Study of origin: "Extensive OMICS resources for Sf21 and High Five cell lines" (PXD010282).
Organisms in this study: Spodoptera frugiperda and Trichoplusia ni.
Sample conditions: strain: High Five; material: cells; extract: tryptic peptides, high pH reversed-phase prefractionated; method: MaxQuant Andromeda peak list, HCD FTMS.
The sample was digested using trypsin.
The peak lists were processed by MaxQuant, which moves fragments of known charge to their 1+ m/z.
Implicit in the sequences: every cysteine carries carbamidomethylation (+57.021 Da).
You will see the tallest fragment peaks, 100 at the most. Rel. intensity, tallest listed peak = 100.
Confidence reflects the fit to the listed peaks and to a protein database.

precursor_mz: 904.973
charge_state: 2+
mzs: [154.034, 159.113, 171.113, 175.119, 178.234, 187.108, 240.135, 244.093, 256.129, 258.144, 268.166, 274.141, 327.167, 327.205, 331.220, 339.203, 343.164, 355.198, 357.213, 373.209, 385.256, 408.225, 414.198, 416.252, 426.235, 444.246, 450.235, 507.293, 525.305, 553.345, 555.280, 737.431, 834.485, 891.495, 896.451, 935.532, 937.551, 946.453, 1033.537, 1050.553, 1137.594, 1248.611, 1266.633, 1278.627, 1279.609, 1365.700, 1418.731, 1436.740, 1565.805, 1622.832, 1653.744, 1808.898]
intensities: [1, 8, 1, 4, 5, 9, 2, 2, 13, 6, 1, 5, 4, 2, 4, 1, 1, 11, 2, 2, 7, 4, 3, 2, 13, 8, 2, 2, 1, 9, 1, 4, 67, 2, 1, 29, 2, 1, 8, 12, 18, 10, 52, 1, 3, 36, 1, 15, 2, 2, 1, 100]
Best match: SVSVAVESDTPPSPAPLR
Assignment confidence: 99%
Mods: none; Theoretical neutral mass: 1807.9316 Da; Matched intensity: 69%; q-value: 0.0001
Matched peaks:
| m/z | ion |
|---|---|
| 159.11 | a2 |
| 171.11 | int VA |
| 175.12 | y1 |
| 187.11 | b2 |
| 240.14 | int SVA-H2O |
| 256.13 | b3-H2O |
| 258.14 | int SVA |
| 274.14 | b3 |
| 355.20 | b4-H2O |
| 357.21 | int VSVA |
| 373.21 | b4 |
| 385.26 | y3 |
| 416.25 | a5 |
| 426.24 | b5-H2O |
| 444.25 | b5 |
| 450.24 | int PPSPA |
| 525.31 | b6-H2O |
| 553.35 | y5 |
| 737.43 | y7 |
| 834.49 | y8 |
| 935.53 | y9 |
| 1033.54 | y10-NH3 |
| 1050.55 | y10 |
| 1137.59 | y11 |
| 1266.63 | y12 |
| 1365.70 | y13 |
| 1418.73 | y14-H2O |
| 1436.74 | y14 |
| 1622.83 | y16 |